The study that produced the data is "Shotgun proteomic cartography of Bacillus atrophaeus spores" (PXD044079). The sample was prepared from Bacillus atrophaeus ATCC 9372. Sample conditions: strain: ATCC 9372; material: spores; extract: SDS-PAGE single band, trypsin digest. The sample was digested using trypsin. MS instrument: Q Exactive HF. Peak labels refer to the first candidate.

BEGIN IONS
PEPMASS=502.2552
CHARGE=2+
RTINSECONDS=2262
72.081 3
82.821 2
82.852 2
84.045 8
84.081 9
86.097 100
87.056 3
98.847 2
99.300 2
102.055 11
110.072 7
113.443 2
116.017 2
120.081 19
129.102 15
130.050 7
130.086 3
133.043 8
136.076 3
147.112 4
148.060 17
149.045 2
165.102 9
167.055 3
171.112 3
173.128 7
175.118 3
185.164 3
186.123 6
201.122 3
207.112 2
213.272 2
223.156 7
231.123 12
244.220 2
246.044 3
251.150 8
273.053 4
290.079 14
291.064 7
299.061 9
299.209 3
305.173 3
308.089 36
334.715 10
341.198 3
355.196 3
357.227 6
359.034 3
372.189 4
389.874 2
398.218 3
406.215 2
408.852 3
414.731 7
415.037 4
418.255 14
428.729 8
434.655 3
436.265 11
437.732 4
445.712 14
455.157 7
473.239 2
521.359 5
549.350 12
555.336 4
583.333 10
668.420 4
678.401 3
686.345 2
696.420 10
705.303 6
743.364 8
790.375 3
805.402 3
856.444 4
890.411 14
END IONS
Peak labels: 148.060 -> y1, 308.089 -> y2, 455.157 -> y3, 705.303 -> y5, 890.411 -> y7, 445.712 -> y7(2+), 171.112 -> b2, 299.209 -> b3, 436.265 -> b4, 549.350 -> b5, 696.420 -> b6, 856.444 -> b7, 428.729 -> b7(2+), 130.050 -> y1-18, 290.079 -> y2-18, 418.255 -> b4-18, 678.401 -> b6-18, 668.420 -> a6, 186.123 -> internal GK, 223.156 -> internal HI-28, 251.150 -> internal HI, 398.218 -> internal HIF, 84.045 -> imm(E-18), 84.081 -> imm(K-17), 86.097 -> imm(L/I), 102.055 -> imm(E), 110.072 -> imm(H), 120.081 -> imm(F), 133.043 -> imm(C(cam))
Peptide candidates:
1) IGKHIFC(cam)E (confident, 99%)
PTMs: carbamidomethylation on C7
Calculated mass: 1002.4957 Da
Precursor error: +0.2 ppm
Intensity explained: 64%
Protein's organism: Bacillus atrophaeus
Observed mass: 1002.496 Da